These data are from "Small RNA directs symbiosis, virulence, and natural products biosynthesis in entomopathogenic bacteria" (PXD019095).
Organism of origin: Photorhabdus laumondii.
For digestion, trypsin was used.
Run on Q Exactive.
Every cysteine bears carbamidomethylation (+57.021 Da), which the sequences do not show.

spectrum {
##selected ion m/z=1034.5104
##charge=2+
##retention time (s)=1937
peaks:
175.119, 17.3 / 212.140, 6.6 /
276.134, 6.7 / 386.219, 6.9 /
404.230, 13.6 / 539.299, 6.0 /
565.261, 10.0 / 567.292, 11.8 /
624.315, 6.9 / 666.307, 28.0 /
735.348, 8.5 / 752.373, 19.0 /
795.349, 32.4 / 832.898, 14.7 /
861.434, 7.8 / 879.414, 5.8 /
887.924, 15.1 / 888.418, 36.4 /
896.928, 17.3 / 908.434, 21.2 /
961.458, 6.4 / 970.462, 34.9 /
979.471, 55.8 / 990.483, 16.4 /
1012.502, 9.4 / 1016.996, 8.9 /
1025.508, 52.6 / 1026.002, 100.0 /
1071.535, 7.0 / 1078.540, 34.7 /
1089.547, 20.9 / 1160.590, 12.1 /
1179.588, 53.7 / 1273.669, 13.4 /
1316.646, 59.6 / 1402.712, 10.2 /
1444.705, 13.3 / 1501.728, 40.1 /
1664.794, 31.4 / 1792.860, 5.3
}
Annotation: {"prec-NH3++": 1026.002, "y12": 1316.646, "y9": 979.471, "y11": 1179.588, "prec-H2O++": 1025.508, "y14": 1501.728, "y16-NH3++": 888.418, "y17++": 970.462, "y10": 1078.540, "y7": 795.349, "y15": 1664.794, "y6": 666.307, "y8": 908.434, "b9": 1089.547, "b6": 752.373, "y1": 175.119, "y16++": 896.928, "b8": 990.483, "y16-H2O++": 887.924, "y15++": 832.898, "b3": 404.230, "b11": 1273.669, "y13": 1444.705, "b10": 1160.590, "b4": 567.292, "b12": 1402.712, "y5": 565.261, "b6-NH3": 735.348, "b9-H2O": 1071.535, "b5": 624.315, "b3-H2O": 386.219, "int FQ": 276.134, "y9-H2O": 961.458, "a4": 539.299, "y16": 1792.860}
Sequence: KFQYGQHTVAIETGMMAR (near certain, 99%)
Modified residues: none; Elemental formula: C90H142N26O26S2; Theoretical neutral mass: 2067.0030 Da; Precursor error: +1.6 ppm; Backbone bonds with an ion: 14 of 17; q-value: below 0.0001; Protein: Polyribonucleotide nucleotidyltransferase (pnp, Q7MYZ0); Location: 8-25; Protein's organism: Photorhabdus laumondii; Order not shown by the fragments: G14-A17